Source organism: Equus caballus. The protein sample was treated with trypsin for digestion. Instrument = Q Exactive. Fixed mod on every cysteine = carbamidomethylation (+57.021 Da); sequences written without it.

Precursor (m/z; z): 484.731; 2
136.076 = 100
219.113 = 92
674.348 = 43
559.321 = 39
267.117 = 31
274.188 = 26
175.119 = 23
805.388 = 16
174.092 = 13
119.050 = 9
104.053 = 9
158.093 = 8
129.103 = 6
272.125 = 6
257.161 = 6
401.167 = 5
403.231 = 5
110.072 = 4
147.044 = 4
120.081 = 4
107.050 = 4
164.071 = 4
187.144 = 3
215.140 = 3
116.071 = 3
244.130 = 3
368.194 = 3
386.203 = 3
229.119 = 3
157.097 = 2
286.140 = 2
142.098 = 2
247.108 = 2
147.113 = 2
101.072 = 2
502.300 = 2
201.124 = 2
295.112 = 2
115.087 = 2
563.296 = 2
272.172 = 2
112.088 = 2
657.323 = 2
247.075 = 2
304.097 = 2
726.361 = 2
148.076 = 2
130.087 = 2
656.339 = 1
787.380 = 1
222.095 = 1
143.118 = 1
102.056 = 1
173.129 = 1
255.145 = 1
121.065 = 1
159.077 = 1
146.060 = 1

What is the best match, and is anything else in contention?
YMDGVEVR, probability 99%

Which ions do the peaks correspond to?
175.119 y(1) +R, 274.188 y(2) +V, 403.231 y(3) +E, 502.300 y(4) +V, 559.321 y(5) +G, 674.348 y(6) +D, 805.388 y(7) +M, 295.112 b(2) +YM, 158.093 y(1)-NH3, 257.161 y(2)-NH3, 386.203 y(3)-NH3, 656.339 y(6)-H2O, 657.323 y(6)-NH3, 787.380 y(7)-H2O, 267.117 a(2), 129.103 internal-GV-CO, 157.097 internal-GV, 201.124 internal-VE-CO, 229.119 internal-VE, 247.075 internal-MD, 272.125 internal-DGV, 286.140 internal-GVE, 304.097 internal-MDG, 401.167 internal-DGVE, 102.056 imm. E, 104.053 imm. M, 112.088 imm. R-NH3, 136.076 imm. Y

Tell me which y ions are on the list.
y1, y2, y3, y4, y5, y6 and y7.

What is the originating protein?
Immunoglobulin gamma 1 heavy chain constant region (IGHC1, Q95M34), residues 166 to 173 (not unique: other genes encoding it, 1).

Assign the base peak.
m/z: 136.076 | Ion: imm. Y | Description: the immonium ion of tyrosine